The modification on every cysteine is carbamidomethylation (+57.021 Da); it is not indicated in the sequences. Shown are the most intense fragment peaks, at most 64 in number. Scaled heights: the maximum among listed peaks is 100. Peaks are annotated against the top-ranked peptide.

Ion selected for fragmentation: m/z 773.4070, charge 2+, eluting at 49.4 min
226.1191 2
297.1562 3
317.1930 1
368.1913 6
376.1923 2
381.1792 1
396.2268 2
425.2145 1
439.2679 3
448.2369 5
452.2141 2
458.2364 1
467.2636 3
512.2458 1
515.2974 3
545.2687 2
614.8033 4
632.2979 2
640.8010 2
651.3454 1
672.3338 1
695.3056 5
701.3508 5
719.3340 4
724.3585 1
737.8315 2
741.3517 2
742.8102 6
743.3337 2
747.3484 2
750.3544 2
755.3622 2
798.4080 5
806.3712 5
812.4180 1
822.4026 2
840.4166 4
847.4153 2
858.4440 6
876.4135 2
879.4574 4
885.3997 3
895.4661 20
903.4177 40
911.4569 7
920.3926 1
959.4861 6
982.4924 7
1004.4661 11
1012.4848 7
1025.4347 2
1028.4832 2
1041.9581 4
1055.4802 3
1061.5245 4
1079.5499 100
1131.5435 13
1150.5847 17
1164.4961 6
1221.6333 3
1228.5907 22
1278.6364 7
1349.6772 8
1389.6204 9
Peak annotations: 1079.5499 [y11]; 895.4661 [y9]; 1150.5847 [y12]; 1349.6772 [y15]; 982.4924 [y10]; 1278.6364 [y14]; 368.1913 [internal PAGAA]; 798.4080 [y8]; 448.2369 [y9^2+]; 701.3508 [y7]; 1061.5245 [y11-18]; 467.2636 [b6]; 1221.6333 [y13]; 297.1562 [internal PAGA]; 439.2679 [a6]; 226.1191 [internal PAG]; 396.2268 [b5]; 317.1930 [y3]; 651.3454 [b8]
Peptide: VPAGAAPSPPPTADAAR [0.99]
Molecular formula: C67H108N20O22
Theoretical neutral mass: 1544.7947 Da
Mass error: +3.1 ppm
Bonds covered: 10 of 16
Protein's organism: Toxoplasma gondii
Residues whose order the peaks leave open: V1-P2, P11-D14, A15-R17

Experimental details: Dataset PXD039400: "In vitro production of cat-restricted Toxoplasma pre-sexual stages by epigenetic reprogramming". Species listed for the study: Homo sapiens and Toxoplasma gondii RH. Recorded for this sample: strain: RH AP2XII-1 mAID / AP2XI-2 mAID; material: infected human foreskin fibroblast cells; genotype: AP2XII-1 and AP2XI-2 conditional double knockdown (auxin-inducible degron); treatment: indole-3-acetic acid (AP2 depletion); time: 48 h; medium: DMEM with 10% fetal bovine serum. Peptides were produced with trypsin as the protease. Run on Q Exactive HF.